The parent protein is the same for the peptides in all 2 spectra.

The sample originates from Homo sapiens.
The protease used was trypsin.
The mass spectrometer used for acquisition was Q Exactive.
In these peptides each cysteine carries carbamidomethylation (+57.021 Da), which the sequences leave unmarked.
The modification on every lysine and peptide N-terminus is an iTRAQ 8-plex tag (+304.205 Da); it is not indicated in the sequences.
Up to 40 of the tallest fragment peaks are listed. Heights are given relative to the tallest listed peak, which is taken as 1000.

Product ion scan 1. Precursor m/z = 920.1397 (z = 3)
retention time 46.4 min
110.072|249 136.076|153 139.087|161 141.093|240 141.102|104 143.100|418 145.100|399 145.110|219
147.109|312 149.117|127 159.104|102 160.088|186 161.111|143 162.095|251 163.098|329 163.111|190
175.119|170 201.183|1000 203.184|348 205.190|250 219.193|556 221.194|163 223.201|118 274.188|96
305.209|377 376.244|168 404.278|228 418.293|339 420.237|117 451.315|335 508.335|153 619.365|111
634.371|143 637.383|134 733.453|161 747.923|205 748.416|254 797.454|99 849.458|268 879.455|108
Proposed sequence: ITDNMFCAGYKPDEGK (0.90)
Assigned peaks:
Imm-Y 136.076
whole tag 305.209
b1 418.293
y1 451.315
y2 508.335
y3-H2O 619.365
b3 634.371
y3 637.383
b4 748.416
y5 849.458
b5 879.455

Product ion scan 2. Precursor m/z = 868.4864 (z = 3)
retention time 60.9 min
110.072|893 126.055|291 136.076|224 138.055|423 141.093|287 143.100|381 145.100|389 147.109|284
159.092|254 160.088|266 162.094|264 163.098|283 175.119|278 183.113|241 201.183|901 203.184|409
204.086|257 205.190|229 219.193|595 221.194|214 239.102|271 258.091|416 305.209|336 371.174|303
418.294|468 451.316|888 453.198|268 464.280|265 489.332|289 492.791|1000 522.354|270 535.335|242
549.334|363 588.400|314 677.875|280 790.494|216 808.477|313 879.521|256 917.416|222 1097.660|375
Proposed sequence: LAVTTHGLPCLAWASAQAK (0.99)
Assigned peaks:
Imm-H 110.072
Imm-W 159.092
internal PC 258.091
whole tag 305.209
internal LPC 371.174
b1 418.294
y1 451.316
b6++ 464.280
b2 489.332
b7++ 492.791
y2 522.354
b8++ 549.334
b3 588.400
b10++ 677.875
b5 790.494
y5 808.477
y6 879.521
b8 1097.660

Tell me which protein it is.
Prothrombin (F2, P00734).

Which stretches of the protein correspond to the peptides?
LAVTTHGLPCLAWASAQAK (225-243), ITDNMFCAGYKPDEGK (544-559).

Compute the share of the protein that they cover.
Out of 622 residues, 35; that is 6%.